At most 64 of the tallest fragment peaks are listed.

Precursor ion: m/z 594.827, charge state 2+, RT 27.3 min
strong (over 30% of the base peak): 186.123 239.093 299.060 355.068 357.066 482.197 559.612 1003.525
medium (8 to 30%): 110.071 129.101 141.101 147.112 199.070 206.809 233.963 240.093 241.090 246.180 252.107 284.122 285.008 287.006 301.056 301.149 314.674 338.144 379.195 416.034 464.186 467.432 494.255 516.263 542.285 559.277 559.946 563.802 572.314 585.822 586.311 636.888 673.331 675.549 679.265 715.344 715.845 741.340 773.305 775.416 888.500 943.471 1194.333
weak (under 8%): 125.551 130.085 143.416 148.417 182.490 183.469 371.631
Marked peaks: y1 +K 147.112, y2 +V 246.180, y7 775.416, y8 +I 888.500, y9 +D 1003.525, b1 +[Carbamidomethyl]-K 186.123, b2 +D 301.149, b8 943.471, y1-H2O 129.101, y1-NH3 130.085, b2-NH3 284.122, prec-H2O^2+ 585.822, prec-NH3^2+ 586.311
Suggested sequence: [Carbamidomethyl]-KDIEEASLVK (0.55) / K[Carbamidomethyl]DIEEASLVK (0.35)
Measured neutral mass: 1187.639 Da

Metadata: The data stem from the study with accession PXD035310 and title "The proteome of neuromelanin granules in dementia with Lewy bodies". The origin of the sample is Homo sapiens. Cleaved with trypsin. Instrument: Orbitrap Fusion Lumos (fragmentation by HCD).